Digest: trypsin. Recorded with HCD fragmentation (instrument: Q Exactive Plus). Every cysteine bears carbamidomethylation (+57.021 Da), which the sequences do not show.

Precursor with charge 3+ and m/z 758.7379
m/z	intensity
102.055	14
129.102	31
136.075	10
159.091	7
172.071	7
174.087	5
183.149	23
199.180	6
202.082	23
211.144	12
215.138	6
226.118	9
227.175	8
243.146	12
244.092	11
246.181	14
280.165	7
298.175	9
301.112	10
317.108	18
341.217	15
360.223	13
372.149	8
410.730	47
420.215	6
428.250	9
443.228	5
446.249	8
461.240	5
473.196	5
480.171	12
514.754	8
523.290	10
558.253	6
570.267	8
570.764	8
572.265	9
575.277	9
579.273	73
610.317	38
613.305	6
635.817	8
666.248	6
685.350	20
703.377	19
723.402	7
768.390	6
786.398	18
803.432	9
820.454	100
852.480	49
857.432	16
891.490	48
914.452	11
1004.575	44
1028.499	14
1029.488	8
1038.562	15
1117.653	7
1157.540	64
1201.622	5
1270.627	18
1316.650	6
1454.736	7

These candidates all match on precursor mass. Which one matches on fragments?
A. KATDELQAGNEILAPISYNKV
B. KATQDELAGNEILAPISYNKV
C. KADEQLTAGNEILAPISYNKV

C, KADEQLTAGNEILAPISYNKV. Matched b and y ions per candidate: 21 for A, 21 for B and 23 for C.

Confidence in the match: very strong
Assigned peaks:
102.055  imm(E)
136.075  imm(Y)
172.071  internal GN
183.149  internal PI-CO
199.180  internal IL-CO
211.144  internal PI
215.138  internal LT
227.175  internal IL
243.146  internal NK
244.092  internal NE
246.181  y_2+
280.165  internal PIS-H2O
298.175  internal PIS
301.112  internal GNE
360.223  y_3+
372.149  internal AGNE
410.730  y_7++
420.215  b_8-H2O++
446.249  y_8++
461.240  internal PISY
514.754  b_10++
523.290  y_4+
570.267  b_11-H2O++
570.764  b_11-NH3++
572.265  b_5+
575.277  internal PISYN
579.273  b_11++
610.317  y_5+
635.817  b_12++
685.350  b_6+
703.377  internal PISYNK
723.402  y_6+
768.390  b_7-H2O+
786.398  b_7+
803.432  y_7-NH3+
820.454  y_7+
857.432  b_8+
891.490  y_8+
914.452  b_9+
1004.575  y_9+
1028.499  b_10+
1117.653  y_10+
1157.540  b_11+
1270.627  b_12+
1454.736  b_14+
Looks chimeric with: NSDYWPVLDSPPK (2+), giving b_2+ 202.082, b_3+ 317.108, y_3+ 341.217, y_4+ 428.250, b_4+ 480.171, b_5+ 666.248, y_8+ 852.480, y_9+ 1038.562, y_10+ 1201.622, y_11+ 1316.650